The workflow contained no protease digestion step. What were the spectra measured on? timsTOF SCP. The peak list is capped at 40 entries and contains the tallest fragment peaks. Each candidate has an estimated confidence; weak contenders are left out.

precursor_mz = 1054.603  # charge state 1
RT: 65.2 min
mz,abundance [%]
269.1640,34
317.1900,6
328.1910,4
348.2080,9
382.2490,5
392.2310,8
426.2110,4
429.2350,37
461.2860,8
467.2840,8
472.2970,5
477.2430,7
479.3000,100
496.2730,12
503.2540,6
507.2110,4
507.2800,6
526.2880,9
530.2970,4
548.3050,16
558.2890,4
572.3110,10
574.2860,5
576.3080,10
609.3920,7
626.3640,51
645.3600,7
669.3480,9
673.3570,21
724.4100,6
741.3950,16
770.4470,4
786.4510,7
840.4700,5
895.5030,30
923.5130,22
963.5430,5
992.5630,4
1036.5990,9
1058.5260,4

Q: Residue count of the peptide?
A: It contains 9 residues.

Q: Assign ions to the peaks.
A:
ion	m/z
y2+ +HL	269.1640
y3+ +L	382.2490
y4+ +P	479.3000
y5+ +F	626.3640
y6+ +D	741.3950
y7+ +V	840.4700
b4+	429.2350
b5+ +F	576.3080
b6+ +P	673.3570
b7+ +L	786.4510
b8+ +H	923.5130
y4-H2O+	461.2860
b5-H2O+	558.2890
a5+	548.3050
a6+	645.3600
a8+	895.5030
precursor-H2O+	1036.5990
internal LVD	328.1910
internal PLH	348.2080

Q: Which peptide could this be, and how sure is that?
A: TLVDFPLHL, probability 0.99